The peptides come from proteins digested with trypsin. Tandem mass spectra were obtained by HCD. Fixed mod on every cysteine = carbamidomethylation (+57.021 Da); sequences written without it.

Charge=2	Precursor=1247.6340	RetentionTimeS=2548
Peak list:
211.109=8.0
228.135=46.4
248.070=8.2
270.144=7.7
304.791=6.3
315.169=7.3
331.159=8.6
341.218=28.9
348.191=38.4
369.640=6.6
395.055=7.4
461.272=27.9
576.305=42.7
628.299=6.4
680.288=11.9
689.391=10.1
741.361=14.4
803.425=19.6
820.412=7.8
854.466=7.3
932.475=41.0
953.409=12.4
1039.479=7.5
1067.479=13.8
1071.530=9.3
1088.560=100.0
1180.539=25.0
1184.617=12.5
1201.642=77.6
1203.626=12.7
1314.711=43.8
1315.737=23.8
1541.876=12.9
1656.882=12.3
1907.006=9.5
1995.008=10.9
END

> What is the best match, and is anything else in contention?
INLCSSYDNLIIGVENLDINSK (confidence 0.99)

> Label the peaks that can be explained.
211.109: b2-NH3
228.135: b2
248.070: internal CS
315.169: internal INS
331.159: y3-NH3
341.218: b3
348.191: y3
461.272: y4
576.305: y5
689.391: y6
803.425: y7
932.475: y8
953.409: b8
1071.530: y10-NH3
1088.560: y10
1180.539: b10
1184.617: y11-NH3
1201.642: y11
1314.711: y12
1541.876: y14
1656.882: y15
1907.006: y17

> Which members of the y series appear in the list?
y3, y4, y5, y6, y7, y8, y10, y11, y12, y14, y15 and y17.